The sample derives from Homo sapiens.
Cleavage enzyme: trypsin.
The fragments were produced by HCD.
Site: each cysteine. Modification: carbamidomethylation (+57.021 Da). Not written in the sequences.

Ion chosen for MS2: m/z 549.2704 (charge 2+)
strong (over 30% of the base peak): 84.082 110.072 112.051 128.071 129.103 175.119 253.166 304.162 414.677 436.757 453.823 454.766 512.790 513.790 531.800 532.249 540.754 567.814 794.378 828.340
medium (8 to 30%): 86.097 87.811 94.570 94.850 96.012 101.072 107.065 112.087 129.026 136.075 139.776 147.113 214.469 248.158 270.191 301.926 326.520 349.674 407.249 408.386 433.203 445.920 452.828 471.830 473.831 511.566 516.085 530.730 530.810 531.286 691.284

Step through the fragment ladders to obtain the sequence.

Neutral precursor mass: 1096.526 Da, from m/z 549.2704 at charge 2+.

y series, reading in from the C-terminus, initial value water plus a proton (19.018):
y1 175.119: +156.101 = R
y2 304.162: +129.043 = E
y3 433.203: +129.041 = E
y5 691.284: +258.081 = perhaps E + E
y6 828.340: +137.056 = H
Delta (MH+ - last y): 269.19 = a mass that would fit L/I + R

b ions in order from the N-terminus, measured from a proton (1.007):
b2 270.191: +269.184 = a mass that would fit L/I + R
b3 407.249: +137.058 = H
b? 794.378: +387.129 = a stretch that the mass alone does not identify
Taking water and the last b ion from MH+ leaves 285.14 = a mass that would fit E + R, or V + W

That gives <269.184>H<258.081>EER; these steps do not settle the rest.

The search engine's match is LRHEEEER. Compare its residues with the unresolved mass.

269.184 = LR (calculated 269.185)
258.081 = EE (calculated 258.085)
Total: 1096.526 Da calculated, 1096.526 Da from the precursor.

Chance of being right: 95%
Peak assignments: 175.12 (y1), 304.16 (y2), 433.20 (y3), 691.28 (y5), 828.34 (y6), 414.68 (y6(2+)), 270.19 (b2), 407.25 (b3), 794.38 (b6), 253.17 (b2-17), 540.75 (p-17(2+)), 86.10 (imm L/I), 110.07 (imm H), 112.09 (imm R-17)